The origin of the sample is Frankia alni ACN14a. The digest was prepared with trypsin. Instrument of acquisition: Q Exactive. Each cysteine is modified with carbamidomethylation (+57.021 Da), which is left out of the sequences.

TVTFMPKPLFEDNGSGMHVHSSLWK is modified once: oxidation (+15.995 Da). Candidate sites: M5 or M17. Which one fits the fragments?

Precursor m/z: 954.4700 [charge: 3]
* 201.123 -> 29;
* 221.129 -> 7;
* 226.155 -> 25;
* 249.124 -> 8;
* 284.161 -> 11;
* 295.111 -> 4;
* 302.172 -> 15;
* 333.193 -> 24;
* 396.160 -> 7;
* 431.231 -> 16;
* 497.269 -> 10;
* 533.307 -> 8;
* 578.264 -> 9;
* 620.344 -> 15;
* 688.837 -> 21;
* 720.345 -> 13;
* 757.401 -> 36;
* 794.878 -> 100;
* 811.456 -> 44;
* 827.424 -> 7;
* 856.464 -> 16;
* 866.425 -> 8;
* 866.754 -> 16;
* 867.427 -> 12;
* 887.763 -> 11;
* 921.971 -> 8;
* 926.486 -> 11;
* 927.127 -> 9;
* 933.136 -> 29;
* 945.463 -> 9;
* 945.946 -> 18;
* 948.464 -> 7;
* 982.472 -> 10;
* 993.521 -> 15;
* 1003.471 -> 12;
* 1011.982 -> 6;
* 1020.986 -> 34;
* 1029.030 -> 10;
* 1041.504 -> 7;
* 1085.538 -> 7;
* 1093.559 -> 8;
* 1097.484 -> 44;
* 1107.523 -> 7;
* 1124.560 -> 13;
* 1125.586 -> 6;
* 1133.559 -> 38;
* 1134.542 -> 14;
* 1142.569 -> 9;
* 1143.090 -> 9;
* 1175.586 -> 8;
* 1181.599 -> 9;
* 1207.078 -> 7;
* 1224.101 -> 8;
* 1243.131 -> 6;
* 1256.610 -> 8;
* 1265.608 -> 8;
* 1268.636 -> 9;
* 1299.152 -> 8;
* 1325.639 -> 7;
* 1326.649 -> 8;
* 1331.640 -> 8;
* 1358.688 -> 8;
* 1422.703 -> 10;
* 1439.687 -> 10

Supporting ion data: y18^2+ at 1020.986, y9 at 1124.560 and y20^2+ at 1133.559. Fit: M5, not M17. M5 carries the modification: TVTFM[+15.9949]PKPLFEDNGSGMHVHSSLWK.

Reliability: probable, 90%
Peak labels: y2 = 333.193 | y4 = 533.307 | y5 = 620.344 | y6 = 757.401 | y7 = 856.464 | y8 = 993.521 | y8^2+ = 497.269 | y9 = 1124.560 | y10 = 1181.599 | y11 = 1268.636 | y12 = 1325.639 | y13 = 1439.687 | y13^2+ = 720.345 | y18^2+ = 1020.986 | y20^2+ = 1133.559 | y21^2+ = 1207.078 | y23^3+ = 887.763 | b2 = 201.123 | b3 = 302.172 | b12 = 1422.703 | b18^2+ = 1003.471 | y18-18^2+ = 1011.982 | b3-18 = 284.161 | b4-18 = 431.231 | b5-18 = 578.264 | precursor-64^3+ = 933.136 | precursor-18^3+ = 948.464 | internal-TF-28 = 221.129 | internal-PK = 226.155 | internal-TF = 249.124 | internal-FM[+15.9949] = 295.111 | internal-TFM[+15.9949] = 396.160 | y12 M+1 = 1326.649